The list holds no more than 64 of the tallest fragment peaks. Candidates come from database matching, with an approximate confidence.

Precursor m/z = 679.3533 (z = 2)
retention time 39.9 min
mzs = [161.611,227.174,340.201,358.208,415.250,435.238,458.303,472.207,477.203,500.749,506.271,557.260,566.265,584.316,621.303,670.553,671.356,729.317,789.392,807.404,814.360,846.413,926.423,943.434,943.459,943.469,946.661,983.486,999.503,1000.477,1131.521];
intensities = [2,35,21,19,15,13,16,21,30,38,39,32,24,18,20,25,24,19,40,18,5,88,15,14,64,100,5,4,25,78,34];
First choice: LLMGPGPAN(+0.98)AYPR 0.99
Modified residues: deamidation on N9
Theoretical neutral mass: 1356.6860 Da
Matched intensity: 56%
Bonds covered: 8 of 12
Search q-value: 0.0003
Protein: alanine--glyoxylate transaminase (CHLRE_06g294650v5, A8JFJ2)
Position in protein: 57-69
Precursor neutral mass: 1356.692 Da
Identified fragments: y8 = 846.413, y10 = 1000.477, y9 = 943.459, y7 = 789.392, y4 = 506.271, y10^2 = 500.749, b2 = 227.174, y11 = 1131.521, y11^2 = 566.265, b3-H2O = 340.201, y5 = 621.303, y9-NH3 = 926.423, y3 = 435.238

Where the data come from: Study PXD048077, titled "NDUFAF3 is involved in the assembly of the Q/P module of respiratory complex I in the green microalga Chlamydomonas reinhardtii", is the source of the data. The sample analysed here came from Chlamydomonas reinhardtii. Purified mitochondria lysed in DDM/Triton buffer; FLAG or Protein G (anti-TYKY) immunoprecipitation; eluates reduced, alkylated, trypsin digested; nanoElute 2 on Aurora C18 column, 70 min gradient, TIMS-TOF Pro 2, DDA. Sample details: material: purified mitochondria; extract: immunoprecipitation eluate. Digestion of the proteins employed trypsin. The mass spectrometer used for acquisition was Q Exactive.